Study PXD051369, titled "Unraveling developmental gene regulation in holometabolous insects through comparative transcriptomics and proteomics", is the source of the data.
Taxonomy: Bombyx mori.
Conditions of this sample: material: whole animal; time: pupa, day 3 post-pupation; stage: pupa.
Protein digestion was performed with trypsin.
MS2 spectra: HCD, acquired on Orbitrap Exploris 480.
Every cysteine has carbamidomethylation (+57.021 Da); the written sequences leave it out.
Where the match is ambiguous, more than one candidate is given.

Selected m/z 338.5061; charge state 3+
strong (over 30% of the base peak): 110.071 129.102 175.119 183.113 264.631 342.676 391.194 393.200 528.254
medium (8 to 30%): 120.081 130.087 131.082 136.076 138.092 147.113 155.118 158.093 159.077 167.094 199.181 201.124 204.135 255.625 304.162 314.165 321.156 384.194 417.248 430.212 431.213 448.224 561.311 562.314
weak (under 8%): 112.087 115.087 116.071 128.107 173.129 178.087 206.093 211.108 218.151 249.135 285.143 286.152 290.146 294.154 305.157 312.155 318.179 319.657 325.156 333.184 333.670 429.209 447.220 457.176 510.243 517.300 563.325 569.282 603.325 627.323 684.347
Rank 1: EVTGVHTDR
Match confidence: very strong, 99%
Mods: none
Molecular formula: C41H68N14O16
Intensity explained: 52%
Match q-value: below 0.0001
Protein match: Sarcosine dehydrogenase, mitochondrial (A0A8R2AUL4)
Taxon: Bombyx mori
Residues whose order the peaks leave open: E1-V2
Annotation:
- Imm-H, 110.071
- Imm-R-NH3, 112.087
- internal-TG-CO, 131.082
- y1-NH3+, 158.093
- internal-TG, 159.077
- y1+, 175.119
- a2+, 201.124
- b2-H2O+, 211.108
- y4-H2O++, 255.625
- y4++, 264.631
- y2+, 290.146
- y5-H2O++, 305.157
- y5++, 314.165
- y6-H2O++, 333.670
- y6++, 342.676
- y7-H2O++, 384.194
- y3+, 391.194
- y7++, 393.200
- y4-H2O+, 510.243
- y4+, 528.254
- y5+, 627.323
- y6+, 684.347